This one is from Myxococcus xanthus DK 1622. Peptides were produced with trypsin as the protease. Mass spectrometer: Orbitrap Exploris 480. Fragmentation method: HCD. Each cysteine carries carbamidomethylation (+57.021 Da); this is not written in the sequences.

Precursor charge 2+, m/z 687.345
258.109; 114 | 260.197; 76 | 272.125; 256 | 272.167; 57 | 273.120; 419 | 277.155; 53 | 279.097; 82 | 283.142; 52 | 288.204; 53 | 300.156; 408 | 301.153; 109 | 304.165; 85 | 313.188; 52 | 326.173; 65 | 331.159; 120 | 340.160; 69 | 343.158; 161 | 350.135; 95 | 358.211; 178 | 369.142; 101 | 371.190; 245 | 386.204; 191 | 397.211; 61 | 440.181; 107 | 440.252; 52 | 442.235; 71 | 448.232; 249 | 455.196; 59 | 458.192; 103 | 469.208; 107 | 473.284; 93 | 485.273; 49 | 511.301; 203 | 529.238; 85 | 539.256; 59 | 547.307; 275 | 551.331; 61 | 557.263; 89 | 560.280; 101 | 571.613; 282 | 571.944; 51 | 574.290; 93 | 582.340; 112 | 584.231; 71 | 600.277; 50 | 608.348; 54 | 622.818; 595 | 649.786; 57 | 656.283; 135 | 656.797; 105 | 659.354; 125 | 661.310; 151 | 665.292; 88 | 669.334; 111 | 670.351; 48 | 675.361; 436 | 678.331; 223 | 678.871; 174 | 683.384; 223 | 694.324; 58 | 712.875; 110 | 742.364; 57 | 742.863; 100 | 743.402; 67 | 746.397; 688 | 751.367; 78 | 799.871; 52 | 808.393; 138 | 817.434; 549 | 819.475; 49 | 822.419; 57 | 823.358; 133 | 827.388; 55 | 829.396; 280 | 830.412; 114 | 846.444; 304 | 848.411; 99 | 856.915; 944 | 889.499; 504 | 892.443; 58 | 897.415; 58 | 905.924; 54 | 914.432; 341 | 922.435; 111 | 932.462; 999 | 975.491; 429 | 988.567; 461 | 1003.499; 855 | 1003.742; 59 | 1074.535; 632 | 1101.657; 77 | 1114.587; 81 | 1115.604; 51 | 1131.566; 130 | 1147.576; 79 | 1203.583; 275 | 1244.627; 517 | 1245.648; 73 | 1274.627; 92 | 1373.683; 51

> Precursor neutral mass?
1372.675 Da, which is the difference m/z − 1.00728 multiplied by 2.

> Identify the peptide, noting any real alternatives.
VAEAADAAQVCLR - 0.99

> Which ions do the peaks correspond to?
| m/z | ion |
|---|---|
| 932.462 | y8+ |
| 1003.499 | y9+ |
| 746.397 | y6+ |
| 1074.535 | y10+ |
| 817.434 | y7+ |
| 675.361 | y5+ |
| 300.156 | b3+ |
| 1203.583 | y11+ |
| 547.307 | y4+ |
| 272.125 | internal AEA |
| 448.232 | y3+ |
| 371.190 | b4+ |
| 678.331 | precursor-H2O++ |
| 258.109 | internal AAD |
| 1274.627 | y12+ |
| 557.263 | b6+ |
| 442.235 | b5+ |
| 539.256 | b6-H2O+ |
| 827.388 | b9+ |
| 288.204 | y2+ |
| 1373.683 | precursor+ |

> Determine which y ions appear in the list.
y2, y3, y4, y5, y6, y7, y8, y9, y10, y11 and y12.

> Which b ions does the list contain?
b3, b4, b5, b6 and b9.

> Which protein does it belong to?
Adventurous gliding motility protein AgmK (agmK, Q1D2V1), residues 2085 to 2097.

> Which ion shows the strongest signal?
At m/z 932.462: y8+, corresponding to the last 8 residues (DAAQVCLR), charge 1+.